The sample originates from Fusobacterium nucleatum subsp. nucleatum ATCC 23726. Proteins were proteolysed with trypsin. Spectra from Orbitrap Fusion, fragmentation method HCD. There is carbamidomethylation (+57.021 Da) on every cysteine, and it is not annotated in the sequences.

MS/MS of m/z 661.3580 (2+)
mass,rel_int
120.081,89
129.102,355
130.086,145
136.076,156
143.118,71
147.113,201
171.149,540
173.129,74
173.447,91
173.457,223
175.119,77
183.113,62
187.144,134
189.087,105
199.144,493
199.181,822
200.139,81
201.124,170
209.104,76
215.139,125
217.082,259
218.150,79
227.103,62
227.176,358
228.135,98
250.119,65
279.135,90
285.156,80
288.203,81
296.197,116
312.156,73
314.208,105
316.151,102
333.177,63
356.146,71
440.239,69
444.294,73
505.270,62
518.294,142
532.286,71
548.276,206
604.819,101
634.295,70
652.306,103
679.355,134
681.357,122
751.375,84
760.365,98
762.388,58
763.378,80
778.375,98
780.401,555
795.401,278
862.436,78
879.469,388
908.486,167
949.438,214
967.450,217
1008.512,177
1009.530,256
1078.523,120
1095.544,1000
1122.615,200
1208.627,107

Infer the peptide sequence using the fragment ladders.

Precursor m/z 661.3580 at 2+ works out to 1320.701 Da neutral mass.

y series, C-terminal residue first, counted from water plus a proton (19.018):
y1 147.113: +128.095 = K
y? 532.286: +385.173 = an unassigned stretch
y? 679.355: +147.069 = F
y? 780.401: +101.046 = T
y? 879.469: +99.068 = V
y? 1008.512: +129.043 = E
y? 1095.544: +87.032 = S
y? 1208.627: +113.083 = L/I
What is left from the last y ion to MH+: 113.08 = L/I

b series | from N-terminus | start H+ (1.007):
b2 227.176: +226.169 = a mass that would fit L/I + L/I
b3 314.208: +87.032 = S

What the steps support is LLSEVTF[385.173 Da]K; they leave the rest open. L stands for leucine or isoleucine, which have the same mass.

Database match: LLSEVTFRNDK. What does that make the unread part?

Gap 385.173 -> RND (385.171)
The peptide's calculated mass is 1320.704 Da.

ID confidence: 99%
Matched peaks:
- 147.113: y(1) +K
- 532.286: y(4) +RND
- 679.355: y(5) +F
- 780.401: y(6) +T
- 879.469: y(7) +V
- 440.239: y(7)++
- 1008.512: y(8) +E
- 1095.544: y(9) +S
- 548.276: y(9)++
- 1208.627: y(10) +L
- 604.819: y(10)++
- 227.176: b(2) +LL
- 314.208: b(3) +S
- 129.102: y(1)-H2O
- 130.086: y(1)-NH3
- 762.388: y(6)-H2O
- 763.378: y(6)-NH3
- 862.436: y(7)-NH3
- 1078.523: y(9)-NH3
- 296.197: b(3)-H2O
- 199.181: a(2)
- 173.129: int(LS-CO)
- 183.113: int(LS-H2O)
- 189.087: int(SE-CO)
- 201.124: int(LS)
- 217.082: int(SE)
- 316.151: int(SEV)
- 120.081: imm F